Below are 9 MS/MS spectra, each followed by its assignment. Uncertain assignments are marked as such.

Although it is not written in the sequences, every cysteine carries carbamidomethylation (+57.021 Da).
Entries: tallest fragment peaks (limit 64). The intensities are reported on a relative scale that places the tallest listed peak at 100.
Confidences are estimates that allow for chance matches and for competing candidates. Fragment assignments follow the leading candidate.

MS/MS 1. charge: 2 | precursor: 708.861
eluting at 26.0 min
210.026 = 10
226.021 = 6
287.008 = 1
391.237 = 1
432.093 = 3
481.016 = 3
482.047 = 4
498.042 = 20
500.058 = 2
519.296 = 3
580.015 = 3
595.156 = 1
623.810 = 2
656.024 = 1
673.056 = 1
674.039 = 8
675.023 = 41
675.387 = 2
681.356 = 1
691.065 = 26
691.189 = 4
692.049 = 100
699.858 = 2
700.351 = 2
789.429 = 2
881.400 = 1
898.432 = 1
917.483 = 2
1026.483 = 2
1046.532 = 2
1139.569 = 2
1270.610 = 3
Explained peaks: 391.237 [y3+ +LMK] | 519.296 [y4+ +Q] | 675.387 [y6+ +GV] | 789.429 [y7+ +N] | 917.483 [y8+ +Q] | 1046.532 [y9+ +E] | 623.810 [y11++ +AE] | 898.432 [b9+] | 1026.483 [b10+ +Q] | 1139.569 [b11+ +L] | 1270.610 [b12+ +M] | 881.400 [b9-NH3+] | 699.858 [precursor-H2O++] | 700.351 [precursor-NH3++]
Call: GLAEEQNGVQLMK 90%
Protein's organism: Staphylococcus aureus

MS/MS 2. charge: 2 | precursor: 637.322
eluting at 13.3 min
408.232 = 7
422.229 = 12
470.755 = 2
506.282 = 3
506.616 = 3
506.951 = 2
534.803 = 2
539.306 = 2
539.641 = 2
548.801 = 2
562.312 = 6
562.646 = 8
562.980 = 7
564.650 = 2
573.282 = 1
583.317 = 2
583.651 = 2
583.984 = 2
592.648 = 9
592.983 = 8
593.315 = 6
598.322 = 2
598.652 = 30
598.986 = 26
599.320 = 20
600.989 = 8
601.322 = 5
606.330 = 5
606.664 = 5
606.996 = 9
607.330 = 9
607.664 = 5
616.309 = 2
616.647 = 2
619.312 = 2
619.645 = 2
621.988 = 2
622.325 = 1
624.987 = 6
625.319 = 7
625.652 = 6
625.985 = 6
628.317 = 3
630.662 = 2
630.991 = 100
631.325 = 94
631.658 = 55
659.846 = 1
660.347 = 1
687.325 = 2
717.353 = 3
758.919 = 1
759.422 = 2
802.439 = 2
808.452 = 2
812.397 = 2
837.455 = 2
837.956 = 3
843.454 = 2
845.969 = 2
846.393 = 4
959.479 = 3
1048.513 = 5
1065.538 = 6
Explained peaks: 616.309 [y7+] | 717.353 [y8+ +T] | 846.393 [y9+ +E] | 959.479 [y10+ +L] | 628.317 [precursor-H2O++]
Call: VSQLETNSGGPGK 60%

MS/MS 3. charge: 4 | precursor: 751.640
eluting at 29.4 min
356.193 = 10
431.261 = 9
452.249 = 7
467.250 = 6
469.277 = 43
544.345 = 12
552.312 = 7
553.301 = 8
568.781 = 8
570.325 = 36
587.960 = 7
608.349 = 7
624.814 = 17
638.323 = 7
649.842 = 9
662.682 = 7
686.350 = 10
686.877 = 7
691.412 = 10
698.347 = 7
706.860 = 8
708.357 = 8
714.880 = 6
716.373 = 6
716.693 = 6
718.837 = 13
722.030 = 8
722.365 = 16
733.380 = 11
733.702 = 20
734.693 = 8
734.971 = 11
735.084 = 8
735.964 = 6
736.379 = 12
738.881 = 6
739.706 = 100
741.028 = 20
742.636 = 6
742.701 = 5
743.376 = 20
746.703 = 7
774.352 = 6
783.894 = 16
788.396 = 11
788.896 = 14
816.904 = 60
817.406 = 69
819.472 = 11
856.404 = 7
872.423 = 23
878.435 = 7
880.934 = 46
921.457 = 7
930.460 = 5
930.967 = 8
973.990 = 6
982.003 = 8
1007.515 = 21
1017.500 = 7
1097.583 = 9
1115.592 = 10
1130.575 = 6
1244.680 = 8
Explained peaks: 649.842 [y12++] | 706.860 [y13++ +N] | 788.396 [y14++ +Y] | 816.904 [y15++ +G] | 880.934 [y16++ +Q] | 930.460 [y17++ +V] | 973.990 [y18++ +S] | 1017.500 [y19++ +S] | 817.406 [y23+++] | 921.457 [y27+++] | 714.880 [b15++] | 774.352 [y7-NH3+] | 698.347 [y13-NH3++] | 872.423 [y16-NH3++] | 788.896 [y14++ M+1] | 930.967 [y17++ M+1]
Call: LKPGASITTTSSVQGYNPSPILHDYAASK 90%

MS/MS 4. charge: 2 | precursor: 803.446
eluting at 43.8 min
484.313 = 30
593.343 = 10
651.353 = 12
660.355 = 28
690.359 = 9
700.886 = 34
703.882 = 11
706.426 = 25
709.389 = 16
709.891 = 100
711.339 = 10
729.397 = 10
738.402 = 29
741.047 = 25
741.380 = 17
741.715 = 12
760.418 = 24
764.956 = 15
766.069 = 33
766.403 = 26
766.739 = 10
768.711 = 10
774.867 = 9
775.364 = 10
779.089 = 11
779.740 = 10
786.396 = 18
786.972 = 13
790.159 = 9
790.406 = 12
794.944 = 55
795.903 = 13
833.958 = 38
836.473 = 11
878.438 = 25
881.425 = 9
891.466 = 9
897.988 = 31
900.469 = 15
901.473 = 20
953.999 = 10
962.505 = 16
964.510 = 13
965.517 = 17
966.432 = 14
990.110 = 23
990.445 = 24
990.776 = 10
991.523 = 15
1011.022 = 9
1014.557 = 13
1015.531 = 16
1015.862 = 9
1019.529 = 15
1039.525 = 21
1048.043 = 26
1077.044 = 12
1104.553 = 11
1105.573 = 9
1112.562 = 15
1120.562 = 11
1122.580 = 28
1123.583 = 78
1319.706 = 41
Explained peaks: 484.313 [y5+] | 900.469 [y9+] | 593.343 [b6+] | 706.426 [b7+ +I] | 964.510 [b9+ +EE] | 1122.580 [b11+ +GT] | 709.389 [b14++ +PVV]
Call: HGTIALIEEGTPVVGL 75%

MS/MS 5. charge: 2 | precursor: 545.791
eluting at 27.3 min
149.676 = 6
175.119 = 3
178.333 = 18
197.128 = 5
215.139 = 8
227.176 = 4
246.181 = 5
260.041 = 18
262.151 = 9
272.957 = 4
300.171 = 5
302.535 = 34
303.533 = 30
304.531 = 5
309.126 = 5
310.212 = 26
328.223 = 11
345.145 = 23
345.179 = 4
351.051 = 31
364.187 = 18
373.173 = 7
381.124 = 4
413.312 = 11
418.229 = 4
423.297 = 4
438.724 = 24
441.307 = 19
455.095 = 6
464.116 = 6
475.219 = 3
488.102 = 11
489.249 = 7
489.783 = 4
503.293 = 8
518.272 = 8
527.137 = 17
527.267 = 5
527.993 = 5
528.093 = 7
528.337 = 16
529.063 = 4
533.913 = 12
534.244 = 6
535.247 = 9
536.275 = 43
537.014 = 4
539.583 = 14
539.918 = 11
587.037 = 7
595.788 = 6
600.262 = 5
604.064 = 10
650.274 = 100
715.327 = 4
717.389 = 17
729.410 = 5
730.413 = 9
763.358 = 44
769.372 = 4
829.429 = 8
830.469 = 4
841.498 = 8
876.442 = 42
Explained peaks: 175.119 [y1+ +R] | 262.151 [y2+ +S] | 535.247 [y5+ +GTD] | 650.274 [y6+ +N[Deamidated]] | 763.358 [y7+ +L] | 876.442 [y8+ +L] | 438.724 [y8++] | 489.249 [y9++ +T] | 215.139 [b2+ +IT] | 328.223 [b3+ +L] | 441.307 [b4+ +L] | 829.429 [b8+] | 373.173 [y7-H2O++] | 197.128 [b2-H2O+] | 310.212 [b3-H2O+] | 423.297 [b4-H2O+] | 413.312 [a4+]
Call: ITLLN[Deamidated]GTDSR 99%
Protein's organism: Staphylococcus aureus

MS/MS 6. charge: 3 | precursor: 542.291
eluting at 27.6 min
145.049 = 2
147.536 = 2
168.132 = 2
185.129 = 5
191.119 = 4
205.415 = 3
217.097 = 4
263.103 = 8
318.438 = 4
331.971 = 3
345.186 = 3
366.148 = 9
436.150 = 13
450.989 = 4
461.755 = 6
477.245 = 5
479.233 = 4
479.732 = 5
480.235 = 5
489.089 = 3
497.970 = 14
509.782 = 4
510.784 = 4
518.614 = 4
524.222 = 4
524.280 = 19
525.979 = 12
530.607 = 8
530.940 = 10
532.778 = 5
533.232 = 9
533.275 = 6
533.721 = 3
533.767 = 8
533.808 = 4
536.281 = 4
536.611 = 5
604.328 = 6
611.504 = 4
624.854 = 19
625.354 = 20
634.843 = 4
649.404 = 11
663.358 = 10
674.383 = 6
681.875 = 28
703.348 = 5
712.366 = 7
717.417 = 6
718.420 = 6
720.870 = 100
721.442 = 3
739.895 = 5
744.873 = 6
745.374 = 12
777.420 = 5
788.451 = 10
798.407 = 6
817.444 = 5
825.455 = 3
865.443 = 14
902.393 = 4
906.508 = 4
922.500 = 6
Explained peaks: 712.366 [y6+] | 825.455 [y7+ +I] | 922.500 [y8+ +P] | 461.755 [y8++] | 624.854 [y11++ +PTK] | 681.875 [y12++ +N] | 536.281 [precursor-NH3+++] | 536.611 [precursor-NH3+++ M+1] | 625.354 [y11++ M+1]
Call: FNNPTKPIGPFYTK picked at isotope +1 55%

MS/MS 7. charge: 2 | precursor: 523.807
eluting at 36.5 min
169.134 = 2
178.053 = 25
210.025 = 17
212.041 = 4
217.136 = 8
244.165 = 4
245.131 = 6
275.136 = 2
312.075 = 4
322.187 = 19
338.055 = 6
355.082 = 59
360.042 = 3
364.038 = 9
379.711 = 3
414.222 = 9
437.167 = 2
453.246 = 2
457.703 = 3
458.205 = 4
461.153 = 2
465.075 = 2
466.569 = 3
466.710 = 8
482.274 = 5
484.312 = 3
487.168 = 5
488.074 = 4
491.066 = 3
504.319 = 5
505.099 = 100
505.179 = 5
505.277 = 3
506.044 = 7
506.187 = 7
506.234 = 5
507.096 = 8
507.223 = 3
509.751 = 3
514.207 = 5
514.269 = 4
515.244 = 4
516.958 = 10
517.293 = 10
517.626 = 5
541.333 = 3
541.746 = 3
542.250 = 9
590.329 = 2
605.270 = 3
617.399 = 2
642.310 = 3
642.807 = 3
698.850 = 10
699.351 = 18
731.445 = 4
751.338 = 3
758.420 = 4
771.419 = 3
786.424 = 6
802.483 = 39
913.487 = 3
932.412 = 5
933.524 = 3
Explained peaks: 244.165 [y2+ +PK] | 504.319 [y4+ +FL] | 617.399 [y5+ +I] | 731.445 [y6+ +N] | 802.483 [y7+ +A] | 933.524 [y8+ +M] | 245.131 [b2+ +IM] | 786.424 [b7-NH3+] | 217.136 [a2+]
Call: IMANIFLPK 90%

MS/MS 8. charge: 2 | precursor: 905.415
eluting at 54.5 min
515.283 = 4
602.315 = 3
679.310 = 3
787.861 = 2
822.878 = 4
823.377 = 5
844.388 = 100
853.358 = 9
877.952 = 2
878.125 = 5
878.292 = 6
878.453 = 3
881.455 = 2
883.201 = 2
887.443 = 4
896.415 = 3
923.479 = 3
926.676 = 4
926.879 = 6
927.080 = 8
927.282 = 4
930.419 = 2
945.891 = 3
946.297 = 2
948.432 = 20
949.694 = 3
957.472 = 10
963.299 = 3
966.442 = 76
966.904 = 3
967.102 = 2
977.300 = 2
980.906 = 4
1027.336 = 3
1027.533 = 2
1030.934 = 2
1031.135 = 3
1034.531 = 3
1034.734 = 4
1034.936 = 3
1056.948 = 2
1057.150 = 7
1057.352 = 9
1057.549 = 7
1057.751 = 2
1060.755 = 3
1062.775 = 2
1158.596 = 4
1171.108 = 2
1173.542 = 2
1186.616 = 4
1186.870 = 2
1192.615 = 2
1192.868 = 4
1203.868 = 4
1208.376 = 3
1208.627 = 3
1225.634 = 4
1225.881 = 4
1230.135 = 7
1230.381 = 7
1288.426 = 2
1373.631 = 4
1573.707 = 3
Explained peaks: 844.388 [y7+] | 957.472 [y8+ +I] | 1173.542 [y10+ +TD] | 853.358 [b8+] | 966.442 [b9+ +I] | 1373.631 [b12+ +PFY] | 1573.707 [b14+ +AE] | 948.432 [b9-H2O+] | 896.415 [precursor-H2O++] | 679.310 [PFYAEA internal]
Call: AYVSSETDIPFYAEAF 90%

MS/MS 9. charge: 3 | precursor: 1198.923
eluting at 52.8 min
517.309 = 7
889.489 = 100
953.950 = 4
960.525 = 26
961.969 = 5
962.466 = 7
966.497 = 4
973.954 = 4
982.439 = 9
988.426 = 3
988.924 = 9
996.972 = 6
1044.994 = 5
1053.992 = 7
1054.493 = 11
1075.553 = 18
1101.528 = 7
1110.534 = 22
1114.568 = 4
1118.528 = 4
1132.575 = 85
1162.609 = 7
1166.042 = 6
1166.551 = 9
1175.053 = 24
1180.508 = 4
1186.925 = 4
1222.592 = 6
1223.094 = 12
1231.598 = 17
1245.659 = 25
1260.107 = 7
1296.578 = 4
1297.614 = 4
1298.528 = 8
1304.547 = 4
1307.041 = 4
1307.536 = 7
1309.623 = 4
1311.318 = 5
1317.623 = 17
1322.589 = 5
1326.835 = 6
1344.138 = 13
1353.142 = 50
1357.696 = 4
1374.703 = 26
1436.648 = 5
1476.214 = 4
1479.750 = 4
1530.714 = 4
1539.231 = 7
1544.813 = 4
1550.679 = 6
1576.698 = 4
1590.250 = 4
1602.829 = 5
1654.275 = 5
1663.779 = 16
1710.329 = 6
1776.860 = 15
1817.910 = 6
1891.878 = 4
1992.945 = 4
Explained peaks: 517.309 [y4+] | 889.489 [y7+ +PFQ] | 960.525 [y8+ +A] | 1075.553 [y9+ +D] | 1132.575 [y10+ +G] | 1245.659 [y11+ +I] | 1374.703 [y12+ +E] | 1544.813 [y14+ +GI] | 1817.910 [y17+ +DTG] | 1436.648 [b12+] | 1550.679 [b13+ +N] | 1663.779 [b14+ +I] | 1776.860 [b15+ +I] | 1891.878 [b16+ +D] | 1992.945 [b17+ +T] | 996.972 [b17++] | 1053.992 [b19++ +GG] | 1110.534 [b20++ +I] | 1175.053 [b21++ +E] | 1231.598 [b22++ +I] | 1260.107 [b23++ +G] | 1317.623 [b24++ +D] | 1353.142 [b25++ +A] | 1539.231 [b28++ +PFQ] | 1710.329 [b31++ +TQI] | 1114.568 [y10-H2O+] | 1044.994 [b19-H2O++] | 1101.528 [b20-H2O++] | 1166.042 [b21-H2O++] | 1166.551 [b21-NH3++] | 1222.592 [b22-H2O++] | 1223.094 [b22-NH3++] | 1344.138 [b25-H2O++] | 1530.714 [b28-NH3++] | 1054.493 [b19++ M+1]
Call: IYSSGEWLTHDFNIIDTGGIEIGDAPFQTQIR picked at isotope +1 99%
Protein's organism: Staphylococcus aureus

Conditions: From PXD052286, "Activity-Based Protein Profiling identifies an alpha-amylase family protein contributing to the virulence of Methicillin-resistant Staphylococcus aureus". The biological material was derived from Staphylococcus aureus. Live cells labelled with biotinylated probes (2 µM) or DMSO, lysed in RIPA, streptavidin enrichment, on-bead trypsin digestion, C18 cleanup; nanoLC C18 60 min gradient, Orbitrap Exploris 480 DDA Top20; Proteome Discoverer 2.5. Sample details: strain: USA300 JE2; material: cells; medium: tryptic soy agar with 100 mM MgCl2; time: 24 h growth; extract: streptavidin enrichment of probe-labelled proteins. Proteins were subjected to digestion with trypsin. The technique used to fragment the peptides was CID.